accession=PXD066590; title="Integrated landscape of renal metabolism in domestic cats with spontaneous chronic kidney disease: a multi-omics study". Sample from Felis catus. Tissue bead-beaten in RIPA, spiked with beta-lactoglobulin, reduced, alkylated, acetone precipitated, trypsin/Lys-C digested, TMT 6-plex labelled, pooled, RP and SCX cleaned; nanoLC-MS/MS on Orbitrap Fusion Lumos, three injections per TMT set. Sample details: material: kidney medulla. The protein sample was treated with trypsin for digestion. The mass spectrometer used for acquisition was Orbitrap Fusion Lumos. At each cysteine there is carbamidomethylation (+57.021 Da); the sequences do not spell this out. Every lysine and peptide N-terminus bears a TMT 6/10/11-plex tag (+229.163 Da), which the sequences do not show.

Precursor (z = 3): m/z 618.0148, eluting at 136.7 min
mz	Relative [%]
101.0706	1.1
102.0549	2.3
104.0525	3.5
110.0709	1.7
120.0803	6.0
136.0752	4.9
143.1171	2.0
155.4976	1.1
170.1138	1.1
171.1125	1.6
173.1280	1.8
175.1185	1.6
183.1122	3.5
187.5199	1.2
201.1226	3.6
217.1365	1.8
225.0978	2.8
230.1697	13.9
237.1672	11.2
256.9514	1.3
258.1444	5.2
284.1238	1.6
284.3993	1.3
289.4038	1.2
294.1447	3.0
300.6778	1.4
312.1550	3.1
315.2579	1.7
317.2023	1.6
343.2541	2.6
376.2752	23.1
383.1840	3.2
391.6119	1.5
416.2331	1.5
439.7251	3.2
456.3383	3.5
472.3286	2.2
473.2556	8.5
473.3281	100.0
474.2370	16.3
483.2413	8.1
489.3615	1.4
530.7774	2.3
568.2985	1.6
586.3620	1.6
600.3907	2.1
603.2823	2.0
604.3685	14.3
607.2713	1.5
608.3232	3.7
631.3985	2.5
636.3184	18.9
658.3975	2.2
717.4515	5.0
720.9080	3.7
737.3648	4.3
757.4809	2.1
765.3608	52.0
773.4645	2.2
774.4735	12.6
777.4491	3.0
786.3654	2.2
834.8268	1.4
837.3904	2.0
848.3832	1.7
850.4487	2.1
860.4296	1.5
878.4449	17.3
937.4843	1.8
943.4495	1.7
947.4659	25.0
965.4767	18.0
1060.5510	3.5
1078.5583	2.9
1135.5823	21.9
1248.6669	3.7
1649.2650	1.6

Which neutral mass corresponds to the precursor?
1851.023 Da, from (m/z − 1.00728) × 3.

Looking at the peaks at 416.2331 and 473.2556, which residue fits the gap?
A residue mass of 57.0215, that of glycine (G), matches the observed gap of 57.0225.

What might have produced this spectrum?
DAGYEISLGLMPK (99%)

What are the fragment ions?
immonium E at 102.0549, immonium M at 104.0525, immonium Y at 136.0752, int(LG-28) at 143.1171, int(LG) at 171.1125, int(IS-28) at 173.1280, int(IS-18) at 183.1122, int(IS) at 201.1226, whole tag at 230.1697, y2^2+ at 237.1672, int(SLG) at 258.1444, a1 at 317.2023, y1 at 376.2752, b2 at 416.2331, b3 at 473.2556, y2 at 473.3281, y3-18 at 586.3620, y3 at 604.3685, a4 at 608.3232, b4 at 636.3184, y4 at 717.4515, a5 at 737.3648, b5 at 765.3608, y5 at 774.4735, a6 at 850.4487, b6-18 at 860.4296, b6 at 878.4449, a7 at 937.4843, b7-18 at 947.4659, b7 at 965.4767, b8-18 at 1060.5510, b8 at 1078.5583, b9 at 1135.5823, b10 at 1248.6669